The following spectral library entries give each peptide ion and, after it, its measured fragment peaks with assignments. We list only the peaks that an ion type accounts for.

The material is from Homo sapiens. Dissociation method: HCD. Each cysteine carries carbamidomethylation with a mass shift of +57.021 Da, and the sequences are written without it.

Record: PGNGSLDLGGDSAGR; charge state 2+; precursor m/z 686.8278
[1275.595,0.26] "y14"
[1218.572,0.24] "y13"
[1104.528,0.29] "y12"
[1047.509,0.29] "y11"
[983.440,0.14] "b11"
[960.476,0.46] "y10"
[847.391,0.74] "y9"
[754.375,0.10] "b8"
[732.364,0.79] "y8"
[726.377,0.04] "a8"
[678.317,0.52] "parent-NH3²⁺"
[677.823,0.36] "parent-H2O²⁺"
[641.291,0.37] "b7"
[624.263,0.11] "b7-NH3"
[623.277,0.04] "b7-H2O"
[619.280,1.00] "y7"
[562.259,0.18] "y6"
[526.262,0.12] "b6"
[508.251,0.12] "b6-H2O"
[498.266,0.09] "a6"
[413.177,0.13] "b5"
[396.151,0.11] "b5-NH3"
[395.168,0.05] "b5-H2O"
[390.210,0.58] "y4"
[326.147,0.23] "b4"
[309.120,0.05] "b4-NH3"
[303.178,0.08] "y3"
[269.125,0.44] "b3"
[232.141,0.10] "y2"
[175.119,0.37] "y1"
[158.092,0.08] "y1-NH3"
[155.082,0.35] "b2"
[127.087,0.12] "a2"
Conf.: secure

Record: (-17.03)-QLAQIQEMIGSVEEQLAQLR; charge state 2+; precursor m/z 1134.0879
[1843.955,0.03] "y16"
[1730.878,0.17] "y15"
[1713.849,0.06] "y15-NH3"
[1712.855,0.03] "y15-H2O"
[1602.818,0.22] "y14"
[1584.797,0.03] "y14-H2O"
[1473.775,0.26] "y13"
[1455.750,0.01] "y13-H2O"
[1342.734,0.34] "y12"
[1325.734,0.02] "y12-H2O+i"
[1324.721,0.02] "y12-H2O"
[1229.649,1.00] "y11"
[1211.637,0.05] "y11-H2O"
[1172.627,0.22] "y10"
[1095.554,0.02] "b10"
[1085.594,0.14] "y9"
[1038.528,0.06] "b9"
[986.524,0.31] "y8"
[968.509,0.02] "y8-H2O"
[925.444,0.12] "b8"
[857.484,0.12] "y7"
[794.404,0.70] "b7"
[777.377,0.04] "b7-NH3"
[776.396,0.02] "b7-H2O"
[728.441,0.10] "y6"
[665.361,0.12] "b6"
[600.383,0.09] "y5"
[537.303,0.42] "b5"
[520.275,0.02] "b5-NH3"
[509.308,0.13] "a5"
[502.233,0.06] "internal IQEM"
[499.251,0.03] "internal QIQE"
[487.298,0.18] "y4"
[424.219,0.51] "b4"
[416.261,0.16] "y3"
[396.225,0.06] "a4"
[389.148,0.11] "internal QEM"
[371.191,0.10] "internal IQE"
[371.139,0.01] "internal QEM-H2O"
[370.208,0.03] "internal QIQ"
[353.181,0.02] "internal IQE-H2O"
[313.187,0.13] "internal LAQ"
[296.160,0.11] "b3"
[288.203,0.13] "y2"
[268.165,0.05] "a3"
[258.108,0.11] "internal QE"
[242.150,0.04] "internal QI"
[225.123,0.02] "b2"
[214.156,0.02] "internal QI-CO"
[200.103,0.19] "internal AQ"
[197.129,0.02] "a2"
[175.119,0.13] "y1"
Conf.: secure

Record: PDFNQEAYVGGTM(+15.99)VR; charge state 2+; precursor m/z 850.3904
[1226.579,0.10] "y11"
[1098.522,0.43] "y10"
[1034.519,0.25] "y10-CH4SO"
[969.487,0.60] "y9"
[965.395,0.22] "b8"
[905.484,0.35] "y9-CH4SO"
[898.444,0.51] "y8"
[841.887,0.33] "parent-NH3²⁺"
[834.448,0.09] "y8-CH4SO"
[818.893,0.46] "parent-CH4SO²⁺+i"
[818.392,0.39] "parent-CH4SO²⁺"
[802.334,0.10] "b7"
[785.312,0.10] "b7-NH3"
[735.382,0.58] "y7"
[731.297,0.14] "b6"
[714.273,0.08] "b6-NH3"
[671.386,0.08] "y7-CH4SO"
[636.313,1.00] "y6"
[602.257,0.23] "b5"
[579.291,0.10] "y5"
[572.315,0.34] "y6-CH4SO"
[474.198,0.35] "b4"
[360.156,0.31] "b3"
[213.087,0.77] "b2"
[185.092,0.21] "a2"
[175.119,0.27] "y1"
[136.076,0.32] "immonium Y"
[120.081,0.26] "immonium F"
Conf.: secure

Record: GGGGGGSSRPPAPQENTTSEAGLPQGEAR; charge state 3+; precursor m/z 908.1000
[1430.677,0.03] "y14"
[1215.597,0.15] "y12"
[1147.560,0.07] "y22²⁺+i"
[1147.053,0.04] "y22²⁺"
[1114.547,0.33] "y11"
[1027.512,0.13] "y10"
[1025.498,0.15] "y20²⁺"
[976.949,0.09] "b22²⁺"
[948.429,0.10] "b21²⁺"
[939.921,0.07] "b21-NH3²⁺"
[938.446,0.43] "b12"
[912.907,0.07] "b20²⁺"
[904.397,0.07] "b20-NH3²⁺"
[898.474,0.32] "y9"
[892.924,0.11] "y17²⁺"
[827.437,0.45] "y8"
[804.872,0.04] "b18²⁺"
[795.867,0.08] "b18-H2O²⁺"
[770.418,0.07] "y7"
[754.347,0.10] "b17²⁺"
[673.301,0.25] "b9"
[657.332,1.00] "y6"
[646.801,0.04] "b15²⁺"
[432.221,0.04] "y4"
[355.162,0.04] "internal PQE"
[329.170,0.23] "y6²⁺"
[325.126,0.03] "b6-H2O"
[286.115,0.03] "b5"
[246.156,0.12] "y2"
[226.118,0.08] "internal PQ"
[217.082,0.08] "internal SE"
[175.119,0.10] "y1"
Conf.: secure

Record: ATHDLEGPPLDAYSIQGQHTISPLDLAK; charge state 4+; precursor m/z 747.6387
[979.003,0.13] "y18²⁺"
[957.559,0.13] "y9"
[885.970,0.11] "y16²⁺"
[856.511,0.09] "y8"
[821.376,0.15] "b8"
[804.439,0.23] "y15²⁺"
[760.922,0.08] "y14²⁺"
[743.429,0.24] "y7"
[724.325,1.00] "b7"
[706.314,0.16] "b7-H2O"
[695.871,0.13] "y13-NH3²⁺"
[695.377,0.07] "y13-H2O²⁺"
[667.303,0.20] "b6"
[656.397,0.22] "y6"
[649.292,0.07] "b6-H2O"
[640.354,0.07] "y12²⁺"
[573.774,0.09] "b11²⁺"
[538.261,0.20] "b5"
[510.263,0.09] "a5"
[459.719,0.18] "b9²⁺"
[446.259,0.11] "y4"
[425.177,0.28] "b4"
[423.223,0.16] "internal PPLD"
[413.200,0.08] "internal SPLD"
[411.192,0.52] "b8²⁺"
[402.186,0.09] "b8-H2O²⁺"
[331.233,0.21] "y3"
[326.170,0.42] "internal PLD"
[310.151,0.09] "b3"
[229.117,0.07] "internal DL"
[218.149,0.18] "y2"
[201.123,0.09] "y2-NH3"
[173.092,0.07] "b2"
[155.081,0.08] "b2-H2O"
[147.113,0.23] "y1"
[136.075,0.39] "immonium Y"
[130.086,0.10] "y1-NH3"
[129.102,0.19] "y1-H2O"
[110.071,0.08] "immonium H"
Conf.: secure